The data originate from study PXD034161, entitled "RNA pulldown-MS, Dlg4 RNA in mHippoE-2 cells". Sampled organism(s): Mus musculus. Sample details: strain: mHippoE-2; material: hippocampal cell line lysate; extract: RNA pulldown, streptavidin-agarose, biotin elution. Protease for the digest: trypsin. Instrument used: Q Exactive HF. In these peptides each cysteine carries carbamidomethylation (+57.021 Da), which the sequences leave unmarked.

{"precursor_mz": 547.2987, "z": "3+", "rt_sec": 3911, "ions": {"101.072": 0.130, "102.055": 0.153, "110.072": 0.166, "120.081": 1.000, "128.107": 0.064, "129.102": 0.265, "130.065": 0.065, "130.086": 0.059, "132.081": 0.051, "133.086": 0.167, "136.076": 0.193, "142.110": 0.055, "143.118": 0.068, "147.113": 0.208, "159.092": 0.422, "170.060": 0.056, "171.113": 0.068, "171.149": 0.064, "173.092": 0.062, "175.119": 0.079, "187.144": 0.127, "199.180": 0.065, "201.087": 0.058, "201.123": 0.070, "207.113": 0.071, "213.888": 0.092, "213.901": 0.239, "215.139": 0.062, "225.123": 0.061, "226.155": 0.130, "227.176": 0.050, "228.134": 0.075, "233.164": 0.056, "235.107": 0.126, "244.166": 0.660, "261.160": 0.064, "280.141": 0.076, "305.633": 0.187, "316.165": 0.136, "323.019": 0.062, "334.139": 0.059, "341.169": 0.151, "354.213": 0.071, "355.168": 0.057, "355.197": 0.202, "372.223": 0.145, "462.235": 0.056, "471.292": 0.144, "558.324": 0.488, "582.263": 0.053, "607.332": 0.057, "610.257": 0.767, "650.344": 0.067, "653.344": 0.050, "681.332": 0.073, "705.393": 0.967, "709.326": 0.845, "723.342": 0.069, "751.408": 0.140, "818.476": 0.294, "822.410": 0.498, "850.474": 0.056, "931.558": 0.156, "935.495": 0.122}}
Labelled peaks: 147.113: y1, 244.166: y2, 372.223: y3, 471.292: y4, 558.324: y5, 705.393: y6, 818.476: y7, 931.558: y8, 280.141: b3, 610.257: b6, 305.633: b6^2+, 709.326: b7, 355.168: b7^2+, 822.410: b8, 935.495: b9, 129.102: y1-H2O, 130.086: y1-NH3, 226.155: y2-H2O, 354.213: y3-H2O, 355.197: y3-NH3, 582.263: a6, 681.332: a7, 199.180: int(LI-CO), 207.113: int(FS-CO), 227.176: int(LI), 228.134: int(VQ), 233.164: int(IF-CO), 235.107: int(FS), 261.160: int(IF), 462.235: int(FSVQ), 101.072: Imm-Q, 102.055: Imm-E, 110.072: Imm-H, 120.081: Imm-F
Candidate: AAHSNEVLIFSVQPK
Confidence in the match: 99%
Bond coverage: 10 of 14
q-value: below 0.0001
Protein: Kelch domain-containing protein 2 (Klhdc2, Q4G5Y1)
Residues: 348-362